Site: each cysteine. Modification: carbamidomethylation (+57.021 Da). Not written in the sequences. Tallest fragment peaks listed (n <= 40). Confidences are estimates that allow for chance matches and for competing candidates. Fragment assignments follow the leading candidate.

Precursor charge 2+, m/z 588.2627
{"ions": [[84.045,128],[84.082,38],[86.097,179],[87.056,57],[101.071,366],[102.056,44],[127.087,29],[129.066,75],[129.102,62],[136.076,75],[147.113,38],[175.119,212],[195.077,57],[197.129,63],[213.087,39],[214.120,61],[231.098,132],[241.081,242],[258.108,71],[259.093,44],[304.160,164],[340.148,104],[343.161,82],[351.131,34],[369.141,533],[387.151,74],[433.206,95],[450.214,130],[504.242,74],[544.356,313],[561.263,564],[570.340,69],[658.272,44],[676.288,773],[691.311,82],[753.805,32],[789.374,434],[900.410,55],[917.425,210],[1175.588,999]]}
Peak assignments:
175.119  y1 +R
304.160  y2 +E
433.206  y3 +E
504.242  y4 +A
561.263  y5 +G
676.288  y6 +D
789.374  y7 +L
917.425  y8 +Q
259.093  b2 +EE
387.151  b3 +Q
900.410  y8-NH3
450.214  y8-H2O++
241.081  b2-H2O
369.141  b3-H2O
102.056  a1
231.098  a2
129.066  internal GA
258.108  internal EQ
84.045  imm. E-H2O
86.097  imm. L/I
101.071  imm. Q
Assignment: EEQLDGAEER - 99%
Mods: none
Formula: C46H74N14O22
Precursor mass error: +0.5 ppm
Matched intensity: 67%
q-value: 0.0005
Residues whose order the peaks leave open: none

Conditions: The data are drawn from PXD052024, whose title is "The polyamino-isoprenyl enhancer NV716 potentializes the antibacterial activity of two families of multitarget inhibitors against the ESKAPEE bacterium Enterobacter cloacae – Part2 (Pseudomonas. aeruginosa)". Species sampled: Pseudomonas aeruginosa BWHPSA046. Sample conditions: strain: PAO1; material: total cell lysate; extract: streptavidin enrichment of desthiobiotin-clicked proteins. Cleavage enzyme: trypsin. Instrument used: Q Exactive Plus. Peaks come from MaxQuant's processed lists, in which most multiply charged fragments are given as 1+.